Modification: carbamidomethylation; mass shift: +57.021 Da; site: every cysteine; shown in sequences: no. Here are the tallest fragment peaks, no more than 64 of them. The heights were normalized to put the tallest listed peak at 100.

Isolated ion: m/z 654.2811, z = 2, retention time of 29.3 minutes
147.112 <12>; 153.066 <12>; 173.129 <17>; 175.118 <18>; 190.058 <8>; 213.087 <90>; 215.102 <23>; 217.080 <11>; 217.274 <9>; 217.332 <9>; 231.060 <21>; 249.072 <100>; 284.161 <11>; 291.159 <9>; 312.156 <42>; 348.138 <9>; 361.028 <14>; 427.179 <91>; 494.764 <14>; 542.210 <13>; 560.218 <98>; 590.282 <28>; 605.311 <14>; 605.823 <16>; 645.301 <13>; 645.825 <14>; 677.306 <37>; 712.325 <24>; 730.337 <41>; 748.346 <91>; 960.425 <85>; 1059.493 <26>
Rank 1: TDKSSASAPDVDD (confidence 99%)
Elemental formula: C51H82N14O26 | Theoretical neutral mass: 1306.5525 Da | Precursor error: -3.7 ppm | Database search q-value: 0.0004 | Cleavage: one end was not made by the enzyme | Stretches of unproven order: T1-D2, K3-A6, P9-D10
Identified fragments: 249.07 [y2+] | 348.14 [y3+] | 560.22 [y5+] | 217.08 [b2+] | 590.28 [b6+] | 677.31 [b7+] | 748.35 [b8+] | 960.43 [b10+] | 1059.49 [b11+] | 231.06 [y2-H2O+] | 542.21 [y5-H2O+] | 730.34 [b8-H2O+] | 213.09 [int(PD)] | 215.10 [int(DV)] | 312.16 [int(PDV)] | 427.18 [int(PDVD)]

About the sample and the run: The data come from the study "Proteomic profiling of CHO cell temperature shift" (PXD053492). This sample is of Cricetulus griseus origin. Sample details: strain: CHO-K1 (monoclonal antibody producing); material: cells; medium: SFM-II; treatment: 37 °C (no shift). For digestion, trypsin was used. Instrument: Orbitrap Eclipse, HCD.